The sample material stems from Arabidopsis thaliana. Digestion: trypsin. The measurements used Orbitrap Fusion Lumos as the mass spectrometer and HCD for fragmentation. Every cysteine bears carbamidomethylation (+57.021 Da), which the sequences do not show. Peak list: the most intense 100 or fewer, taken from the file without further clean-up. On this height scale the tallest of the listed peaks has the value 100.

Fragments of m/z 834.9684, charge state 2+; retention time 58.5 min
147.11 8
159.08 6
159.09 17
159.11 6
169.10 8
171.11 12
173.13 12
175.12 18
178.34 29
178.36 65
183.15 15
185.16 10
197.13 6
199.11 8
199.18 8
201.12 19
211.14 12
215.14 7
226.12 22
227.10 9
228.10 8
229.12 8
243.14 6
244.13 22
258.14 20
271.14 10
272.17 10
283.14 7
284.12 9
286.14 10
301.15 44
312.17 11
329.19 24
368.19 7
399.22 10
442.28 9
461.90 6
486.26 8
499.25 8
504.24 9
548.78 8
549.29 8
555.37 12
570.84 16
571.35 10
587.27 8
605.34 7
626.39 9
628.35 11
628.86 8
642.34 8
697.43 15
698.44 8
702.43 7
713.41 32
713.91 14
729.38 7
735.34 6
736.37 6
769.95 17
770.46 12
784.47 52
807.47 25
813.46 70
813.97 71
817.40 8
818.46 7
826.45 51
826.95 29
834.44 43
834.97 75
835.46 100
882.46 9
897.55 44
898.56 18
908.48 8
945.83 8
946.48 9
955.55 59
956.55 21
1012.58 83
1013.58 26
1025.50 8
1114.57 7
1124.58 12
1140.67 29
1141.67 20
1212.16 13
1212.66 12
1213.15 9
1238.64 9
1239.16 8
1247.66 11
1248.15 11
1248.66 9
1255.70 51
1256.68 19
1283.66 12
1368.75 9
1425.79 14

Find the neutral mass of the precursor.
1667.922 Da, i.e. (m/z − 1.00728) × 2.

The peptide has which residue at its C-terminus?
That is arginine (R).

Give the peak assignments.
mz,ion
175.12,y1
272.17,y2
329.19,y3
442.28,y4
555.37,y5
626.39,y6
697.43,y7
784.47,y8
897.55,y9
1012.58,y10
1140.67,y11
570.84,y11++
1255.70,y12
628.35,y12++
1425.79,y14
713.41,y14++
769.95,y15++
244.13,b2
301.15,b3
1114.57,b11
312.17,y3-NH3
226.12,b2-H2O
283.14,b3-H2O
548.78,b11-H2O++
826.45,parent-NH3++
834.97,parent++
159.08,int. SA
171.11,int. LG
173.13,int. LS-CO
201.12,int. LS
229.12,int. LD
286.14,int. GLD
399.22,int. LGLD
549.29,b11-H2O++ isotope
628.86,y12++ isotope
698.44,y7 isotope
713.91,y14++ isotope
770.46,y15++ isotope
826.95,parent-NH3++ isotope
835.46,parent++ isotope
898.56,y9 isotope
1013.58,y10 isotope
1141.67,y11 isotope

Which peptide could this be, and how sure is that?
1) [Carbamyl]-SLGLDKDLSAALLGPR [very likely]